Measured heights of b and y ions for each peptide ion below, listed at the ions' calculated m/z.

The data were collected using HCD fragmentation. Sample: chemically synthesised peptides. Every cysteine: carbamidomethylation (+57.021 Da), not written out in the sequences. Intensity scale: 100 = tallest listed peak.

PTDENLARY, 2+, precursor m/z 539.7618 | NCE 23
182.081	4	y1
199.108	42	b2
314.135	15	b3
338.182	10	y2
409.219	26	y3
443.177	14	b4
449.225	37	b8^2
491.235	5	y8^2
522.303	12	y4
557.220	7	b5
636.346	25	y5
670.304	7	b6
741.341	4	b7
765.389	19	y6
880.416	100	y7
981.464	71	y8

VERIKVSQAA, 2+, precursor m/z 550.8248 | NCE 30
161.092	27	y2
229.118	16	b2
289.151	14	y3
363.237	6	b6^2
376.183	22	y4
385.219	24	b3
406.753	13	b7^2
436.769	18	y8^2
470.782	60	b8^2
475.251	7	y5
498.303	46	b4
501.291	6	y9^2
506.301	100	b9^2
626.398	46	b5
725.467	68	b6
812.499	24	b7
872.531	7	y8
940.557	17	b8

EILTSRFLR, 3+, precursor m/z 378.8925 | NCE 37
175.119	100	y1
243.134	3	b2
288.203	14	y2
296.190	5	y4^2
339.706	30	y5^2
350.703	3	b6^2
390.230	98	y6^2
435.271	45	y3
446.772	80	y7^2
503.314	2	y8^2
678.405	2	y5

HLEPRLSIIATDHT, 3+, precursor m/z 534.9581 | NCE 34
120.066	10	y1
251.150	100	b2
257.124	44	y2
317.177	11	b5^2
372.151	12	y3
373.719	2	b6^2
380.193	28	b3
417.235	12	b7^2
473.199	7	y4
473.777	32	b8^2
530.319	41	b9^2
544.236	14	y5
565.838	37	b10^2
612.341	51	y11^2
616.362	11	b11^2
633.347	1	b5
657.320	7	y6
673.875	95	b12^2
676.862	23	y12^2
733.404	37	y13^2
770.404	2	y7
833.463	4	b7
857.436	1	y8
946.547	13	b8
1059.631	5	b9
1130.668	3	b10
1346.743	2	b12

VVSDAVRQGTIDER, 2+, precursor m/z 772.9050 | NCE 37
175.119	28	y1
199.144	7	b2
304.162	100	y2
401.203	2	b4
419.188	1	y3
472.240	5	b5
537.289	1	y9^2
572.807	16	y10^2
673.837	2	y12^2
690.342	6	y6
723.371	1	y13^2
727.410	4	b7
818.400	5	y7
1013.537	3	b10
1126.621	2	b11
1144.607	2	y10
1241.648	45	b12
1370.691	3	b13

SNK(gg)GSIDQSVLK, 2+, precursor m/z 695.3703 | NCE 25
147.113	13	y1
202.082	4	b2
260.197	15	y2
359.265	3	y3
444.220	46	b3
446.297	8	y4
501.242	8	b4
574.356	13	y5
588.274	4	b5
594.833	69	y10^2
651.854	11	y11^2
689.383	24	y6
701.358	6	b6
802.467	17	y7
816.385	6	b7
889.499	25	y8
944.443	3	b8
946.520	100	y9
1031.475	3	b9
1130.544	9	b10
1188.658	10	y10
1243.628	7	b11